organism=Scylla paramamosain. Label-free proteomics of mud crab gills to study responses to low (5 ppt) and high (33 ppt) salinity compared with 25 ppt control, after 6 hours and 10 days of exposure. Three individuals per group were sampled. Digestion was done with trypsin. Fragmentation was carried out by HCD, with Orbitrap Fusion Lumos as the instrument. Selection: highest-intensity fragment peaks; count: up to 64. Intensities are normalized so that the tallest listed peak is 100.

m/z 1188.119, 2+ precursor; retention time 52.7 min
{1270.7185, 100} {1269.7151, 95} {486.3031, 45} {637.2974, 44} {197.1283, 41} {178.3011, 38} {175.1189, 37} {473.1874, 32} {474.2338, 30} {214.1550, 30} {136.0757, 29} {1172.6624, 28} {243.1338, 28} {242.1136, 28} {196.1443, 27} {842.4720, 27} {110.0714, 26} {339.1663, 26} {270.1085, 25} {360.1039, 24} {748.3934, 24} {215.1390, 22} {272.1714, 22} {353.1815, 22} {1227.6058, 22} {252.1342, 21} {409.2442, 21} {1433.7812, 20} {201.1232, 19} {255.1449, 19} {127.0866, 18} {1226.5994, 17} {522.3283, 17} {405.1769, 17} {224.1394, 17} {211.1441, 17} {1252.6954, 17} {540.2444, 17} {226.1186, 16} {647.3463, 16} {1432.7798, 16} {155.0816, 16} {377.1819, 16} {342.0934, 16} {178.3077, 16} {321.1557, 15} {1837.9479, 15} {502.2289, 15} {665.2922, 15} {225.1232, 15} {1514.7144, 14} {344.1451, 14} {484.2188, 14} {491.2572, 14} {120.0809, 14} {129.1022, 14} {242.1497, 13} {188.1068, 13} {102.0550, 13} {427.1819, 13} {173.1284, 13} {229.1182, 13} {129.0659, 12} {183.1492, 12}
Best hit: QIEAPPGSYYPPTLITGVGTASR (fairly confident, 90%)
Mods: none; Molecular formula: C107H167N27O34; Bonds covered: 8 of 22; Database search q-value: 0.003; Protein: Aldehyde dehydrogenase domain-containing protein (O3P69_002719, A0AAW0UPN6); Position in protein: 377-399; Precursor neutral mass: 2374.223 Da; Order not fixed by the main ion series: Q1-I2, E3-Y9, P12-I15, G17-V18, G19-S22
Ions assigned:
y1: 175.1189
y5: 491.2572
y7: 647.3463
y8: 748.3934
y12: 1172.6624
y13: 1269.7151
y14: 1432.7798
b2: 242.1497
y5-NH3: 474.2338
y13-NH3: 1252.6954
b2-H2O: 224.1394
b2-NH3: 225.1232
b3-H2O: 353.1815
a2: 214.1550
internal-PGS: 242.1136
internal-PPG: 252.1342
internal-PPGS: 339.1663
internal-PGSY: 405.1769
internal-PPTL: 409.2442
internal-PPGSY: 502.2289
internal-PPTLI: 522.3283
internal-PPGSYY: 665.2922
imm. E: 102.0550
imm. Y: 136.0757
y13 isotope: 1270.7185
y14 isotope: 1433.7812